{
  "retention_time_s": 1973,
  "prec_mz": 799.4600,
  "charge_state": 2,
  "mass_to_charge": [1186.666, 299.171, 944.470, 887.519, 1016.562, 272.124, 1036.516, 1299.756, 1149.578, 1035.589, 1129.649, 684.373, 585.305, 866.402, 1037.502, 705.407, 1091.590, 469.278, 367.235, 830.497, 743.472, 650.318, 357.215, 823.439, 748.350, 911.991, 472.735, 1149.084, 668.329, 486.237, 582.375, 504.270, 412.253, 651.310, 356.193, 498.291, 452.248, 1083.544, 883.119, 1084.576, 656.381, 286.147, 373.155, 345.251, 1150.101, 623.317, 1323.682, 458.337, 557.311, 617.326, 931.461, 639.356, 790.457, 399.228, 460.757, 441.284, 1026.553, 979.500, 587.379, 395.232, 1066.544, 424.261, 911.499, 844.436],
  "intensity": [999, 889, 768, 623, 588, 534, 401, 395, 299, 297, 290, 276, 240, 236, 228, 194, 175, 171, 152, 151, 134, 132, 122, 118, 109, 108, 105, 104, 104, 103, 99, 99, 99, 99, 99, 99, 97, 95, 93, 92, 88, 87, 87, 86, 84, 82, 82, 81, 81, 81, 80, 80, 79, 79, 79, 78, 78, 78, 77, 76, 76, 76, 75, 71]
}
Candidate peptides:
1. GIQLGLEGSGVELVVK - 50%
2. GLQLGLEGSGVELVVK - 50%
Labelled peaks for the first candidate: [(345.25, "y3"), (458.34, "y4"), (587.38, "y5"), (743.47, "y7"), (830.50, "y8"), (887.52, "y9"), (1016.56, "y10"), (1129.65, "y11"), (1186.67, "y12"), (1299.76, "y13"), (299.17, "b3"), (412.25, "b4"), (469.28, "b5"), (705.41, "y14-H2O^2"), (395.23, "b4-NH3"), (452.25, "b5-NH3"), (441.28, "a5"), (790.46, "precursor-H2O^2")]

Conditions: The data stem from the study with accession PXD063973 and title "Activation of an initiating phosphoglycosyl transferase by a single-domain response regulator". Biological source: Myxococcus xanthus DK 1622. Conditions of this sample: strain: DK1622 background; material: cells. Digestion of the proteins employed trypsin. Instrument: Orbitrap Exploris 480; fragmentation: HCD.